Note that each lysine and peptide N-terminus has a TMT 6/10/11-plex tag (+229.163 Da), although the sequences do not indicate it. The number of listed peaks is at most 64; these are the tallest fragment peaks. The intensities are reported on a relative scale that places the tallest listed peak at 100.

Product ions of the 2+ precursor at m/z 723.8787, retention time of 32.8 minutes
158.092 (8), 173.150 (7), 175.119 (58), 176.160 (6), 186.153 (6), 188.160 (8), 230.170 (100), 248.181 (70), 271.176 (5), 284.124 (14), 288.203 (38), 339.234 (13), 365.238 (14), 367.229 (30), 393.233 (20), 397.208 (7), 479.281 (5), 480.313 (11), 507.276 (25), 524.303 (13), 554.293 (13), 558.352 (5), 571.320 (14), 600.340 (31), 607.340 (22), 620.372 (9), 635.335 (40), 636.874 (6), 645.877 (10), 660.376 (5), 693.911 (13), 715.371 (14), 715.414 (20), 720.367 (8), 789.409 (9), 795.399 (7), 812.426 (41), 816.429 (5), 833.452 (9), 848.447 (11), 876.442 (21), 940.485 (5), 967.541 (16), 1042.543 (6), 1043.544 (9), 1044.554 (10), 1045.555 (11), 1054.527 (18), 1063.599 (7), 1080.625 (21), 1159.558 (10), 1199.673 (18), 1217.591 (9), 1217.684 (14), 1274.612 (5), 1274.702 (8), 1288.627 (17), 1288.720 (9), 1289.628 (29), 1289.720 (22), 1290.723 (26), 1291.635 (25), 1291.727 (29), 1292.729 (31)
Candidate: YNQPGSPGELR
ID confidence: very strong
Alternatives: none in contention
Error: -2.6 ppm; Cleavages seen: 8 of 10; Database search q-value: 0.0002
Fragment matches: 158.092 -> y1-NH3 | 175.119 -> y1 | 230.170 -> whole tag | 271.176 -> y2-NH3 | 284.124 -> internal PGE | 288.203 -> y2 | 365.238 -> a1 | 393.233 -> b1 | 397.208 -> internal PGEL | 479.281 -> a2 | 507.276 -> b2 | 554.293 -> y5-NH3 | 571.320 -> y5 | 607.340 -> a3 | 635.335 -> b3 | 715.371 -> y7 | 789.409 -> b5 | 795.399 -> y8-NH3 | 812.426 -> y8 | 848.447 -> a6 | 876.442 -> b6 | 940.485 -> y9 | 1054.527 -> y10 | 1159.558 -> b9

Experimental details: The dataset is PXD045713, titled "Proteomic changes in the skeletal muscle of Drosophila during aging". Species sampled: Drosophila melanogaster. Sample details: run type: fraction series; strain: w1118; material: thorax (skeletal muscle), male; mixed conditions: age 1 week and 8 weeks; fraction: 9. Protease used: trypsin. Peptides were fragmented with HCD and the spectra were recorded on Orbitrap Fusion.